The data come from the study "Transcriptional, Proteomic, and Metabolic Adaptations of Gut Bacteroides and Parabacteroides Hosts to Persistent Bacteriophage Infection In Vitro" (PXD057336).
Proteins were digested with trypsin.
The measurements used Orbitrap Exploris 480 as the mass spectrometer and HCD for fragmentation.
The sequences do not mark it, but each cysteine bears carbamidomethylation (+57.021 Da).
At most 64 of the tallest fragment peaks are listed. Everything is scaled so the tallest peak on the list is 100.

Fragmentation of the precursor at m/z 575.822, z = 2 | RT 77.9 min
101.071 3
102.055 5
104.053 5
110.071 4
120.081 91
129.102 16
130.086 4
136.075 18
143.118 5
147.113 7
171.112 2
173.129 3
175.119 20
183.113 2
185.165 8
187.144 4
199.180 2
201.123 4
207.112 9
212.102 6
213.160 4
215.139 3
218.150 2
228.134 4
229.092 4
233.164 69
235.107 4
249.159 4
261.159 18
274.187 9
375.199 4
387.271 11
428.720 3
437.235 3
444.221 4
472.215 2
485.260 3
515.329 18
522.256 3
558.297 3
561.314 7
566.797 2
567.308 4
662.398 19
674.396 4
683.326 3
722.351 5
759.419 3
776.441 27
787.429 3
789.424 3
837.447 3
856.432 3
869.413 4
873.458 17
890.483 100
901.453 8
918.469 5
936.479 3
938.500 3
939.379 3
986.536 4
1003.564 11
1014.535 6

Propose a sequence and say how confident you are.
FLNNFQLVR, very strong

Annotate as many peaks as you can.
175.119 (y1), 274.187 (y2), 387.271 (y3), 515.329 (y4), 662.398 (y5), 776.441 (y6), 890.483 (y7), 1003.564 (y8), 261.159 (b2), 375.199 (b3), 759.419 (y6-NH3), 873.458 (y7-NH3), 437.235 (y7-NH3++), 986.536 (y8-NH3), 472.215 (b4-NH3), 233.164 (a2), 567.308 (parent-NH3++), 185.165 (LV-CO internal), 213.160 (LV internal), 228.134 (LN internal), 229.092 (NN internal), 101.071 (imm Q), 120.081 (imm F)
Likely interfering peptide: SFEDLPAAFR [z=2] - 235.107 (b2), 561.314 (y5), 674.396 (y6), 789.424 (y7), 918.469 (y8)